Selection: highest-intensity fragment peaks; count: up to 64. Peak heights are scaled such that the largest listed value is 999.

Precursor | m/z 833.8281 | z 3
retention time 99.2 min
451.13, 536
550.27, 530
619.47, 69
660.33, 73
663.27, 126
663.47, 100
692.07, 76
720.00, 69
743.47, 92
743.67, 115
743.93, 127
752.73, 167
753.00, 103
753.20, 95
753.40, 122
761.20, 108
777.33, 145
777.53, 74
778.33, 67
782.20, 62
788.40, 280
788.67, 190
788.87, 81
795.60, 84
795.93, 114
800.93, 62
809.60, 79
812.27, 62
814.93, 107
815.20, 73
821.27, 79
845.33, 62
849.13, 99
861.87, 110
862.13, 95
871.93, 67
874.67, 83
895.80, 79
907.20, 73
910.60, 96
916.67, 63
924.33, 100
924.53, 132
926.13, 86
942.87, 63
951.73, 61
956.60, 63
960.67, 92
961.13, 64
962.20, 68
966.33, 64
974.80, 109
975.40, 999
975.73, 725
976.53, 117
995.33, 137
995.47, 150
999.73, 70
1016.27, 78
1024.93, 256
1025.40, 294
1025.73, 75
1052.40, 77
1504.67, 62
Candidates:
1. [+304.2071]-ELLTSFGPLK[+114.0317]AFNLVK[+304.2071] (confidence 90%)
Modifications: a TMTpro tag on the N-terminus, glutarylation on K10 and a TMTpro tag on K16
Chemical formula: C106[13C]14H193N21[15N]4O31
Calculated mass: 2498.4645 Da
Error: -0.8 ppm
Explained intensity: 42%
Backbone bonds with an ion: 9 of 15
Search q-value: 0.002
Protein match: Splicing factor U2AF 65 kDa subunit (U2AF2, P26368)
Stretches of unproven order: E1-L3, S5-G7, P8-L9, K10-A11
Matched peaks: 451.13 (y1), 550.27 (y2), 663.27 (y3), 777.33 (y4), 924.53 (y5), 619.47 (y7(2+)), 660.33 (b3), 761.20 (b4), 1052.40 (b7), 788.40 (b11(2+)), 861.87 (b12(2+)), 975.40 (b14(2+)), 966.33 (b14-H2O(2+)), 743.93 (b10-H2O(2+) or y10-H2O(2+)), 752.73 (b10(2+) or y10(2+)), 995.33 (b6 or y6)

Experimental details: The biological source of the sample is Homo sapiens. Sample conditions: material: pluripotent stem cell chromatin; extract: anti-PCGF3+5 chromatin immunoprecipitation (RIME). The proteins underwent trypsin digestion. Data were collected with CID fragmentation on Orbitrap Fusion Lumos. Fragment m/z values are accurate only to about 0.5.